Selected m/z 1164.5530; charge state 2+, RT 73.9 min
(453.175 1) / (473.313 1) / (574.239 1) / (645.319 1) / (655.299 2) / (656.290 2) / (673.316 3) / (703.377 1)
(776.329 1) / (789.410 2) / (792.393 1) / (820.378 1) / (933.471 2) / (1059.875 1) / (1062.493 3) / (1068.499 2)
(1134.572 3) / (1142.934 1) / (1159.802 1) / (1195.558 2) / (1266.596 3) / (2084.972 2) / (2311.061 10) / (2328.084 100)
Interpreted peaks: 473.31 y4; 789.41 y8; 1195.56 y11; 1266.60 y12; 2084.97 y19; 574.24 b6; 673.32 b7; 820.38 b8; 933.47 b9; 1062.49 b10; 655.30 b7-H2O; 656.29 b7-NH3; 645.32 a7; 792.39 a8; 2328.08 precursor
Match: VGSSENVFLEAQDYSGGDLNVK
Estimated confidence: probable
Modified residues: none; Elemental formula: C100H154N26O38; Theoretical neutral mass: 2327.0917 Da; Mass error: -0.1 ppm; Explained intensity: 86%; Bond coverage: 9 of 21; Neutral mass: 2327.091 Da

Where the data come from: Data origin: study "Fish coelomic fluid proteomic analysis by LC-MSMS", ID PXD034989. Proteins were subjected to digestion with trypsin. The instrument used was timsTOF Pro.